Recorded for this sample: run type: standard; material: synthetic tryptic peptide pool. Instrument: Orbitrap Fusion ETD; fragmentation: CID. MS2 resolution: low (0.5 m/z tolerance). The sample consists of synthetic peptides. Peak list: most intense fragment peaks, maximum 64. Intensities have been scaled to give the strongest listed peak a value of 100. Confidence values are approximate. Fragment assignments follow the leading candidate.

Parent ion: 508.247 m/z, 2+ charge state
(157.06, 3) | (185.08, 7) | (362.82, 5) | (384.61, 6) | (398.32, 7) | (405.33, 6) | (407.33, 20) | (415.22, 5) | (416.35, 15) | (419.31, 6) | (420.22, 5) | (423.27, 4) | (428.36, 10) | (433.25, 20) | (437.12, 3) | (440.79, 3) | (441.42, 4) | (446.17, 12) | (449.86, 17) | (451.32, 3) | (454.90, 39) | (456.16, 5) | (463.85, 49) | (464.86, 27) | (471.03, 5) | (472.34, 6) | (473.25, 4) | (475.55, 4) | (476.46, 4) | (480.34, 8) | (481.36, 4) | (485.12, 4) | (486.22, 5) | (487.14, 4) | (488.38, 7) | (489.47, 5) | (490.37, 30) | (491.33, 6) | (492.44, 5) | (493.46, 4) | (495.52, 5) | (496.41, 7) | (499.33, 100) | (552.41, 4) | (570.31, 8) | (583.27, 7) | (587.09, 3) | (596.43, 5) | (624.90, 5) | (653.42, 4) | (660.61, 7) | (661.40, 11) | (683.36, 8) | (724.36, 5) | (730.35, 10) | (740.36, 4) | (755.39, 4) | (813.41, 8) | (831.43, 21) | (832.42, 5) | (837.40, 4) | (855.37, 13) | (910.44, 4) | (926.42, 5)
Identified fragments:
446.17	y5
583.27	y6 +H
730.35	y7 +F
831.43	y8 +T
416.35	y8++
185.08	b2 +SP
433.25	b4 +TF
570.31	b5 +H
683.36	b6 +L
740.36	b7 +G
855.37	b8 +D
926.42	b9 +A
463.85	b9++
813.41	y8-H2O
407.33	y8-H2O++
910.44	y9-H2O
415.22	b4-H2O
837.40	b8-H2O
454.90	b9-H2O++
157.06	a2
428.36	b8++ or y5-H2O
499.33	parent-H2O++
832.42	y8 13C
Candidates, best first:
- SPTFHLGDAA | 99%
Theoretical neutral mass: 1014.4771 Da; Intensity explained: 59%; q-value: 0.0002; Peptide ends: one end was not made by the enzyme; Order taken from the database: S1-P2